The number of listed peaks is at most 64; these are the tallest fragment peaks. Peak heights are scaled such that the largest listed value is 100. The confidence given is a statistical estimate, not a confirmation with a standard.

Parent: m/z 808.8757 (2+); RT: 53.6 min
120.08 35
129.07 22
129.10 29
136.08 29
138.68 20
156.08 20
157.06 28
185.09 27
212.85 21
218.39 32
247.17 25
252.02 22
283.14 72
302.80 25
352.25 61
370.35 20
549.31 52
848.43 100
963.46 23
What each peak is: 549.31 y5+, 848.43 y8+, 963.46 y9+, 283.14 b3+, 185.09 PS internal, 120.08 imm F
Matches:
- GQPGQWDPSDGIRFG 90%
Mods: none | Elemental formula: C71H101N21O23 | Calculated monoisotopic mass: 1615.7379 Da | Precursor error: -0.7 ppm | Explained intensity: 47% | Backbone bonds with an ion: 4 of 14 | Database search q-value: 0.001 | Precursor neutral mass: 1615.737 Da

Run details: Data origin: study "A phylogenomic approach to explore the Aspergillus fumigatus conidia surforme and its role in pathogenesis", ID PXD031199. The sample: material: conidial surface peptides (trypsin shaving); medium: potato dextrose agar. The proteins had been digested by trypsin. For these measurements the instrument was Q Exactive HF.